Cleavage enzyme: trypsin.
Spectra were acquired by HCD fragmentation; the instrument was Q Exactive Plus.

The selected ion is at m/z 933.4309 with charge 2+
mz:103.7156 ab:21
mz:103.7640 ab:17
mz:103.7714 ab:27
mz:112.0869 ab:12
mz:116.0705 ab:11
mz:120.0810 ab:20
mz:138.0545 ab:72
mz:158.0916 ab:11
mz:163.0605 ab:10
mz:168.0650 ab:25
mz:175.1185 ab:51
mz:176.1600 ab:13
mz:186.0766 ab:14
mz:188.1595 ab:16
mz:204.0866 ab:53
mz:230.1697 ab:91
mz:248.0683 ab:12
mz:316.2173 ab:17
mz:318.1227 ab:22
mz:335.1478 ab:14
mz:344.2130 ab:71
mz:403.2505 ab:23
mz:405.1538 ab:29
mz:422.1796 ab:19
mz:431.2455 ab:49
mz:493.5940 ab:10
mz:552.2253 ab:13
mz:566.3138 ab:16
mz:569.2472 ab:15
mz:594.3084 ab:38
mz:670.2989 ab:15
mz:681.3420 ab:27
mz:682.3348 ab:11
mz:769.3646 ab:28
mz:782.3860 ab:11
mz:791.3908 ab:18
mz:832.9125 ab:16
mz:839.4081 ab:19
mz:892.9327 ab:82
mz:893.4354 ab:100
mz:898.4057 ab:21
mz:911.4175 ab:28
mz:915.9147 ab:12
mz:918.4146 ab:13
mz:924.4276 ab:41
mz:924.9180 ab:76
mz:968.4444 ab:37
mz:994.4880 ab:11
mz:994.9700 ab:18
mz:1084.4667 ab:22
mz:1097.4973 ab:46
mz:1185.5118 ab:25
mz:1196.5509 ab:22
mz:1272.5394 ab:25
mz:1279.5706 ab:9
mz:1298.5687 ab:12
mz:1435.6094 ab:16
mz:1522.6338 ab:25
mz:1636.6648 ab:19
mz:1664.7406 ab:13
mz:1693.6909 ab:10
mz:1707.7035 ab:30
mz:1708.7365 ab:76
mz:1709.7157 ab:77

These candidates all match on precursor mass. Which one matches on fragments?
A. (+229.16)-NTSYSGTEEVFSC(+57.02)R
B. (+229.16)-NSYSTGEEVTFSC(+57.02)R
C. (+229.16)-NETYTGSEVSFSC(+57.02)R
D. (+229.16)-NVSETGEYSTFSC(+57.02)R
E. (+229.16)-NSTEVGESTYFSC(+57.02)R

B ((+229.16)-NSYSTGEEVTFSC(+57.02)R). Compare the matched b and y ions: 9 for A, 21 for B, 6 for C, 8 for D and 8 for E.

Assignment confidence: 0.99
Peaks accounted for: 175.1185 -> y1, 335.1478 -> y2, 422.1796 -> y3, 569.2472 -> y4, 670.2989 -> y5, 769.3646 -> y6, 898.4057 -> y7, 1084.4667 -> y9, 1185.5118 -> y10, 1272.5394 -> y11, 1435.6094 -> y12, 1522.6338 -> y13, 344.2130 -> b1, 431.2455 -> b2, 594.3084 -> b3, 681.3420 -> b4, 782.3860 -> b5, 839.4081 -> b6, 968.4444 -> b7, 1097.4973 -> b8, 1196.5509 -> b9, 158.0916 -> y1-NH3, 318.1227 -> y2-NH3, 405.1538 -> y3-NH3, 552.2253 -> y4-NH3, 316.2173 -> a1, 403.2505 -> a2, 566.3138 -> a3, 924.4276 -> prec-H2O++, 924.9180 -> prec-NH3++, 248.0683 -> internal-SC(+57.02), 112.0869 -> Imm-R-NH3, 120.0810 -> Imm-F, 230.1697 -> cleaved tag